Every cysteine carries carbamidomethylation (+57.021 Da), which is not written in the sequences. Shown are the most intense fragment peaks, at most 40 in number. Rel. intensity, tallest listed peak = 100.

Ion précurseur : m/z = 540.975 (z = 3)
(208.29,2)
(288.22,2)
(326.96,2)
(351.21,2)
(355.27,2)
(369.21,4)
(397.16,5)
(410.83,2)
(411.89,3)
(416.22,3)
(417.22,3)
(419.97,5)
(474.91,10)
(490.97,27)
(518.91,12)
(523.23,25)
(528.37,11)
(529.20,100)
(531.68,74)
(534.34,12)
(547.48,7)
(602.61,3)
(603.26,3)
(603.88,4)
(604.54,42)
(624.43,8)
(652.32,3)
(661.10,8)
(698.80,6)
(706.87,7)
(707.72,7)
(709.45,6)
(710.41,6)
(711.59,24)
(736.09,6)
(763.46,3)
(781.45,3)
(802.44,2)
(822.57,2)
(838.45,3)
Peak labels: [(208.29, "y2 +GK(+4.03)"), (416.22, "y4 +AH"), (709.45, "y7 +GHV"), (822.57, "y8 +I"), (411.89, "y8(2+)"), (490.97, "y10(2+) +GT"), (547.48, "y11(2+) +I"), (604.54, "y12(2+) +N"), (661.10, "y13(2+) +I"), (711.59, "y14(2+) +T"), (474.91, "y14(3+)"), (528.37, "b5"), (707.72, "b14(2+)"), (736.09, "b15(2+) +G"), (624.43, "b6-NH3"), (781.45, "b8-H2O")]
ID: QATINIGTIGHVAHGK(+4.03) - 99%
PTMs: a SILAC label on K16
Calculated monoisotopic mass: 1619.9045 Da
Matched intensity: 37%
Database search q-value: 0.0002
Observed mass: 1619.903 Da
Order not fixed by the main ion series: Q1-A2, G7-T8, G10-V12, A13-H14

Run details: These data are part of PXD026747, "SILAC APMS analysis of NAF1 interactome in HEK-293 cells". The biological source of the sample is Homo sapiens. Conditions of this sample: strain: Flp-In T-REx 293; material: cells; time: 3 h induction. The proteins were cleaved with trypsin. Mass spectrometer: LTQ Orbitrap Elite. Expect fragment mass errors of up to 0.5 m/z.